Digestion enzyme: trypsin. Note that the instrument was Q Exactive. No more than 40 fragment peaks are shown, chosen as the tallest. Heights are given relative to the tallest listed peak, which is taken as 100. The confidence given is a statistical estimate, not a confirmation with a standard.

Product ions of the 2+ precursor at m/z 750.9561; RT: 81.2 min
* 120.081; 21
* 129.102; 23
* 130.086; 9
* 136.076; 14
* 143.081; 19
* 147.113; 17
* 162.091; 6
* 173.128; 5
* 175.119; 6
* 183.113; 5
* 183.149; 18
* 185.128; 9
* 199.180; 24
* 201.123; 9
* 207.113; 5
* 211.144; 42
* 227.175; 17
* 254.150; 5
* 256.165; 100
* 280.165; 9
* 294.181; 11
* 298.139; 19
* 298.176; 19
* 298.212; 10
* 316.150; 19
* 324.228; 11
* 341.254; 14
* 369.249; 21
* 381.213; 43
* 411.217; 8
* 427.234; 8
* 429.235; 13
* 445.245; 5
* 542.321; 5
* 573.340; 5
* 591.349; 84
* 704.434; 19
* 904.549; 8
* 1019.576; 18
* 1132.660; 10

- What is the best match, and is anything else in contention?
  AALLIDSILPISFK
Conf.: 0.99
Also possible: none

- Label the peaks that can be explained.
    256.17 b3
  591.35 y5
  381.21 y3
  211.14 LP internal
  199.18 LL-28 internal
  129.10 y1-18
  120.08 F immonium
  369.25 b4
  298.18 PIS internal
  316.15 IDS internal
  704.43 y6
  298.14 IDS-18 internal
  143.08 b2
  183.15 LP-28 internal
  1019.58 y9
  227.18 LL internal
  147.11 y1
  341.25 a4
  429.24 LIDS internal
  294.18 y2
  324.23 ILP internal
  1132.66 y10
  298.21 ALL internal
  185.13 AL internal
  130.09 y1-17
  280.17 PIS-18 internal
  201.12 SI internal
  904.55 y8
  573.34 y5-18
  173.13 SI-28 internal
  445.25 PISF internal
  183.11 SI-18 internal

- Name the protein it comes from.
  OmpA family protein (TDE_1992, Q73L73), residues 117 to 130.

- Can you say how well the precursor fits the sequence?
  The error is +0.9 ppm relative to the theoretical m/z of 750.9554.

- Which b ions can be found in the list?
  b2, b3 and b4.